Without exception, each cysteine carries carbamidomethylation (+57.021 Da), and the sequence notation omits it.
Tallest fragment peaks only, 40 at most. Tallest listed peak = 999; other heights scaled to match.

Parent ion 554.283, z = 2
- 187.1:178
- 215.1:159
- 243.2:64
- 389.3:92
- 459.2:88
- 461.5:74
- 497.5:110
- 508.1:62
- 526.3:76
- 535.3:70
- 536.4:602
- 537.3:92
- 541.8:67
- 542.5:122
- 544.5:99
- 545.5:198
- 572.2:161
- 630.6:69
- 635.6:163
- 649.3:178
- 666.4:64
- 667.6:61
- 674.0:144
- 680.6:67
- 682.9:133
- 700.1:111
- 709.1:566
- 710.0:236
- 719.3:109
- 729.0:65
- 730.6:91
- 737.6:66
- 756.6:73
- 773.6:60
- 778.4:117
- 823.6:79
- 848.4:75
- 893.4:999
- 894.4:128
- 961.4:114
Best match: DVDELFEIK (high)
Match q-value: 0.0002
Neutral mass: 1106.551 Da
Residues whose order the peaks leave open: D1-V2
Peaks accounted for:
mz,ion
187.1,a2
215.1,b2
243.2,y2-NH3
389.3,y3
459.2,b4
536.4,y4
537.3,y4 iso1
545.5,parent-H2O++
572.2,b5
649.3,y5
719.3,b6
778.4,y6
848.4,b7
893.4,y7
894.4,y7 iso1
961.4,b8

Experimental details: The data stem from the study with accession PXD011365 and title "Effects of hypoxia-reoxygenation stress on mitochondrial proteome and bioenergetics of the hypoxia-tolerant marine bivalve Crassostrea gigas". The material is from Magallana gigas. Sample details: material: gill mitochondria; extract: phosphoprotein-enriched mitochondrial proteins. Proteins were digested with trypsin. Fragmented using CID. Fragments were measured at unit resolution, so match them within 0.5 m/z.